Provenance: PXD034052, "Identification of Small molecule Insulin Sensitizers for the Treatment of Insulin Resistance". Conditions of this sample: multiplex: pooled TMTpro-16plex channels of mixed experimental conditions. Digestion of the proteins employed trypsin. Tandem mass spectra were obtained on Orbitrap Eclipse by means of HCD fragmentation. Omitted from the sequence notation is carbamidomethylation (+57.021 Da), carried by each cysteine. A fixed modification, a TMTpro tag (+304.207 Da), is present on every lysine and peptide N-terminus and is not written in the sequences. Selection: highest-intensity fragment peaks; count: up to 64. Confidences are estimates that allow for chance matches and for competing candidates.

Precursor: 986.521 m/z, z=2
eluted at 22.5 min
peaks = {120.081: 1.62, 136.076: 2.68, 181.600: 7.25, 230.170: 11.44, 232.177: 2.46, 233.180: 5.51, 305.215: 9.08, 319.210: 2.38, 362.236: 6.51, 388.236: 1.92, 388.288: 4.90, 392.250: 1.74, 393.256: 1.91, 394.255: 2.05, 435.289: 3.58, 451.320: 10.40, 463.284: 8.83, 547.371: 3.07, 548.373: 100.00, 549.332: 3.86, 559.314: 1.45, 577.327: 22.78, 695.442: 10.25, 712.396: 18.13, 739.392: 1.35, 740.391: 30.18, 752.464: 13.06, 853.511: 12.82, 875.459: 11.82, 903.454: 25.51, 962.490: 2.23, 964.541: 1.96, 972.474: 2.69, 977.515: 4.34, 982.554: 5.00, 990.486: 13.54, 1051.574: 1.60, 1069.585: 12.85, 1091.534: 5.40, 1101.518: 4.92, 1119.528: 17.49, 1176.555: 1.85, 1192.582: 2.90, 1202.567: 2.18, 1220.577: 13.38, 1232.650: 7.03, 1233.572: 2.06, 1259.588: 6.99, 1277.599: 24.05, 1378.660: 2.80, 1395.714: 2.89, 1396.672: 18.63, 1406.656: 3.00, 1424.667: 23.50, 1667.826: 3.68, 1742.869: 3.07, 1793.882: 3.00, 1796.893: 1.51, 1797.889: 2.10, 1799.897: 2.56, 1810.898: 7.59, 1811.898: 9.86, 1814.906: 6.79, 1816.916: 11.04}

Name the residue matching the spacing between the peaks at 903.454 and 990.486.
A residue mass of 87.032, that of serine (S), matches the observed gap of 87.032.

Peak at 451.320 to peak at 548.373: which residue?
Spacing 97.053 -> proline (P), residue mass 97.053.

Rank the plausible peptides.
GTNYYSETGFPK
Match probability: 99%

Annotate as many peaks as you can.
| m/z | ion |
|---|---|
| 548.373 | y2 |
| 740.391 | b4 |
| 903.454 | b5 |
| 1277.599 | b9 |
| 1424.667 | b10 |
| 577.327 | b3 |
| 1396.672 | a10 |
| 712.396 | a4 |
| 1119.528 | b7 |
| 990.486 | b6 |
| 1220.577 | b8 |
| 752.464 | y4 |
| 1069.585 | y7 |
| 853.511 | y5 |
| 875.459 | a5 |
| 451.320 | y1 |
| 695.442 | y3 |
| 305.215 | intact tag |
| 463.284 | b2 |
| 1232.650 | y8 |
| 1259.588 | b9-H2O |
| 362.236 | b1 |
| 1091.534 | a7 |
| 982.554 | y6 |
| 1101.518 | b7-H2O |
| 977.515 | prec-H2O 2+ |
| 549.332 | a3 |
| 435.289 | a2 |
| 1406.656 | b10-H2O |
| 1192.582 | a8 |
| 1395.714 | y9 |
| 972.474 | b6-H2O |
| 136.076 | imm(Y) |
| 962.490 | a6 |
| 1202.567 | b8-H2O |
| 964.541 | y6-H2O |
| 120.081 | imm(F) |
| 1051.574 | y7-H2O |
| 559.314 | b3-H2O |